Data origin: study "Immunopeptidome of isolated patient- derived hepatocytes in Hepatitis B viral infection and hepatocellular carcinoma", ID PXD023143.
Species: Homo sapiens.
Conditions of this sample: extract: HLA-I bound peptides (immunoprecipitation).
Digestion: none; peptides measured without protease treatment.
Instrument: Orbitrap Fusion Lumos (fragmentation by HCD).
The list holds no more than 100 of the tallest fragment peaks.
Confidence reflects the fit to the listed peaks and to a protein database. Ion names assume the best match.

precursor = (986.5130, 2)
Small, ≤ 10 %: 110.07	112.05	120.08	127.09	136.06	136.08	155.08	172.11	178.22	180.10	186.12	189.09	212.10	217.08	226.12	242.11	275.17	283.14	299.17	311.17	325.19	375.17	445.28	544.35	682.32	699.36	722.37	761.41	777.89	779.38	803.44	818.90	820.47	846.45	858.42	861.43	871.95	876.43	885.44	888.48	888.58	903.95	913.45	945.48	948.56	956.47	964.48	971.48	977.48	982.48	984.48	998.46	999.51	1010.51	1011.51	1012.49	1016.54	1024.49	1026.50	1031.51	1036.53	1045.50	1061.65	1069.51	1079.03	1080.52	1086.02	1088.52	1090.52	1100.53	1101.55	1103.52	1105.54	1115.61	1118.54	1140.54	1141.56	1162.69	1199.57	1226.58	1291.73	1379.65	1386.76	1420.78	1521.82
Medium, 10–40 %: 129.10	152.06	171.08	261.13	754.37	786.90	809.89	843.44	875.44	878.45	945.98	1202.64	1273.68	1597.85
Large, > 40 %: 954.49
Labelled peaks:
b2: 261.13
y2: 275.17
b3-CH4SO: 311.17
b3: 375.17
y4: 445.28
y5: 544.35
b6-NH3: 682.32
b6: 699.36
y8: 888.48
y9-NH3: 999.51
y9: 1016.54
y10: 1115.61
y11: 1202.64
y12: 1273.68
y13: 1386.76
y15: 1597.85
Candidate sequences:
1. LM(ox)NPNIASVQTNEVGLKQ | secure
Molecular formula: C83H142N24O29S
Calculated mass: 1971.0095 Da
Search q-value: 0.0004
Protein: Carbamoyl-phosphate synthase [ammonia], mitochondrial (CPS1, P31327)
Measured neutral mass: 1971.011 Da
Order not fixed by the main ion series: L1-M2, P4-N5, T11-E13, G15-L16, K17-Q18